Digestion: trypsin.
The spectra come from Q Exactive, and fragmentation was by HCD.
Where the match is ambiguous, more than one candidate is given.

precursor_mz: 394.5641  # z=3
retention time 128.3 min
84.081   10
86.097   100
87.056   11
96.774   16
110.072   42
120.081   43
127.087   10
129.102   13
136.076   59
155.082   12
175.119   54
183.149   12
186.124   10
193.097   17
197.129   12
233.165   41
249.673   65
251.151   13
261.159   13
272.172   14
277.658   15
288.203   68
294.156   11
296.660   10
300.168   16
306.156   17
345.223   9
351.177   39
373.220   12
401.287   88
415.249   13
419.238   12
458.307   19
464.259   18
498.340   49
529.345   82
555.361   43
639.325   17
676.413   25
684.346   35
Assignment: [Carbamidomethyl]-GVHLYGPLLR
How sure: 55%
Could also be: GVH[Carbamidomethyl]LYGPLLR, probability 15%; something else, probability 30%
Precursor neutral mass: 1180.670 Da
Annotated peaks (best match): 86.097 -> immonium L/I, 401.287 -> y3, 288.203 -> y2, 249.673 -> y4^2+, 136.076 -> immonium Y, 175.119 -> y1, 498.340 -> y4, 555.361 -> y5, 110.072 -> immonium H, 351.177 -> b3, 684.346 -> b6, 464.259 -> b4, 251.151 -> int. HL, 155.082 -> int. GP, 87.056 -> a1, 186.124 -> a2, 127.087 -> int. GP-CO